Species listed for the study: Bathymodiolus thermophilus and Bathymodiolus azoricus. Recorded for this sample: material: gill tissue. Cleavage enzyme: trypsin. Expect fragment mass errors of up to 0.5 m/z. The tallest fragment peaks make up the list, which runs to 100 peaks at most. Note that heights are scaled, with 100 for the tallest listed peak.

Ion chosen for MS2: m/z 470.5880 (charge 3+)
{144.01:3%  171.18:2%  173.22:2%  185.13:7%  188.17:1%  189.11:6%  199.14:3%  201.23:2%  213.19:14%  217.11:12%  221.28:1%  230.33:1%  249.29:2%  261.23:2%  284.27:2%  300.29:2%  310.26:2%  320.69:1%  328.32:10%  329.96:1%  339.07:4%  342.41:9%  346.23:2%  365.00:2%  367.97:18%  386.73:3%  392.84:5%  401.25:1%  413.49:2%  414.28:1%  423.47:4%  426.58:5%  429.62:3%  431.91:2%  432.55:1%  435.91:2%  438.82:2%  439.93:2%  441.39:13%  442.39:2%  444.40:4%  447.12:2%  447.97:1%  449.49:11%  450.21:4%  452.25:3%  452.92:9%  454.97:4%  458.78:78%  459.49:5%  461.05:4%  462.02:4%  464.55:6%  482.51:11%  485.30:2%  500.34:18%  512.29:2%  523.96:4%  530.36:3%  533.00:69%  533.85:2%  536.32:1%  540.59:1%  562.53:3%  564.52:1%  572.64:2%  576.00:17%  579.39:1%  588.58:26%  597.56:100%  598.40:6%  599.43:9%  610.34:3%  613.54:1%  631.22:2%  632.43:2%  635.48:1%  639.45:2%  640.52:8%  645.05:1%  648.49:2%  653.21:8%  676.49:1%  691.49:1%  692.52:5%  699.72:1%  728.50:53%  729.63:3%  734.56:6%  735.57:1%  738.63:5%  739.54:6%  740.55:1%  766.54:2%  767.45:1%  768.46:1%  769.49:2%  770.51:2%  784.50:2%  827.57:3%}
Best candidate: DTETTKPTIYIK, probability 0.99
Modified residues: none
Molecular formula: C63H104N14O22
Calculated mass: 1408.7450 Da
Precursor mass error: -2.0 ppm
Share of listed intensity explained: 39%
Bond coverage: 5 of 11
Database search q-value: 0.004
Precursor neutral mass: 1408.742 Da
Residues the ladder does not order: D1-T2, T5-K6, P7-Y10, I11-K12
Peak assignments:
- y6+, 734.56
- y6++, 367.97
- y8++, 482.51
- y9++, 533.00
- y10++, 597.56
- b2+, 217.11
- b4+, 447.12
- b10++, 576.00
- y10-H2O++, 588.58
- b2-H2O+, 199.14
- a2+, 189.11
- y6+ M+1, 735.57